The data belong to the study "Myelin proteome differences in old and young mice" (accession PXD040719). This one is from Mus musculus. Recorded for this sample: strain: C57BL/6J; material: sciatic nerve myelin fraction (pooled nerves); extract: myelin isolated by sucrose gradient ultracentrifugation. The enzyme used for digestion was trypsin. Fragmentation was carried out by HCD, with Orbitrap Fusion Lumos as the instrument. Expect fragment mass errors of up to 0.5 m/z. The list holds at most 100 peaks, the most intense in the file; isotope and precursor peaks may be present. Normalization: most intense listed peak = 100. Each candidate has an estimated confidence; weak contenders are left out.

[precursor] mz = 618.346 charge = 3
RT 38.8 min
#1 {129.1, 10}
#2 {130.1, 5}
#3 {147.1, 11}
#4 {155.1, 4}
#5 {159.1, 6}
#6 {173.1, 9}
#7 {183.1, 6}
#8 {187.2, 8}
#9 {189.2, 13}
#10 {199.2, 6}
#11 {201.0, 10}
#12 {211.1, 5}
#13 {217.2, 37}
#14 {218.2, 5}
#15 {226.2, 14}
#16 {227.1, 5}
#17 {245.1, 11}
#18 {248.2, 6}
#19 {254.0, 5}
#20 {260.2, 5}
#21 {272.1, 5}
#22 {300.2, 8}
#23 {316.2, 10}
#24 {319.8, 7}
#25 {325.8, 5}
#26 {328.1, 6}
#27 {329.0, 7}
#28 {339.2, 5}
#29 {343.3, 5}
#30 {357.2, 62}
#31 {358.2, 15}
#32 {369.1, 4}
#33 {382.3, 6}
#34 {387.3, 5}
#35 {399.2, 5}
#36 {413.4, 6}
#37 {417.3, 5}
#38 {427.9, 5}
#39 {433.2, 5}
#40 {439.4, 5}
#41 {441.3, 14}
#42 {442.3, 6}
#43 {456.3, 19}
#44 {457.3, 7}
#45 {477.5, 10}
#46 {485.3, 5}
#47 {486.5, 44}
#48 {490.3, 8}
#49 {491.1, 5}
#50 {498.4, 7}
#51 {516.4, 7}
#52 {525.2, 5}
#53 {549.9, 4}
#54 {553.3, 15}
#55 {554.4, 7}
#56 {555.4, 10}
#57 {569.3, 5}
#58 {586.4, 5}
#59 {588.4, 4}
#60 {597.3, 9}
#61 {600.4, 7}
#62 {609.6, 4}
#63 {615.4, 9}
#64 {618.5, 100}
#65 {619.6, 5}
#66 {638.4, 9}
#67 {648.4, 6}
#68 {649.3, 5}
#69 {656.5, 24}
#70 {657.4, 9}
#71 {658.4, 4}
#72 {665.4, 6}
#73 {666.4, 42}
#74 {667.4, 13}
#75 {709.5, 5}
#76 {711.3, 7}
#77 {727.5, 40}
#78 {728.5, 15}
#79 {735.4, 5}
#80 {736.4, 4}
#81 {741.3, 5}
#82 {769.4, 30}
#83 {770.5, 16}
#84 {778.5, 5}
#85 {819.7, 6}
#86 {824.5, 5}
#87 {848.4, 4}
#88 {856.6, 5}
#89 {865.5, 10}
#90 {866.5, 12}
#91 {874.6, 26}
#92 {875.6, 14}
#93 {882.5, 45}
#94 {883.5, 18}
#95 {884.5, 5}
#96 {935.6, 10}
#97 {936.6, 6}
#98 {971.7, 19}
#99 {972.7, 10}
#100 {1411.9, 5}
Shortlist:
  ICPKPDDLPFATVVPLK, probability 0.99
Share of listed intensity explained: 47%
Cleavages seen: 13 of 16
Order taken from the database: I1-C2, P3-K4, P5-D6
What each peak is:
- y1 +K, 147.1
- y2 +L, 260.2
- y3 +P, 357.2
- y4 +V, 456.3
- y5 +V, 555.4
- y6 +T, 656.5
- y7 +A, 727.5
- y8 +F, 874.6
- y9 +P, 971.7
- y9²⁺, 486.5
- y11²⁺ +DL, 600.4
- y13 +PD, 1411.9
- b2 +IC, 217.2
- b7, 769.4
- b8 +L, 882.5
- b9²⁺ +P, 490.3
- y3-H2O, 339.2
- y4-NH3, 439.4
- y7-H2O, 709.5
- y8-H2O, 856.6
- y9-H2O²⁺, 477.5
- b2-H2O, 199.2
- a2, 189.2
- a7, 741.3
- y3 M+1, 358.2
- y4 M+1, 457.3
- y6 M+1, 657.4
- y7 M+1, 728.5
- y8 M+1, 875.6
- b8 M+1, 883.5
- y9 M+1, 972.7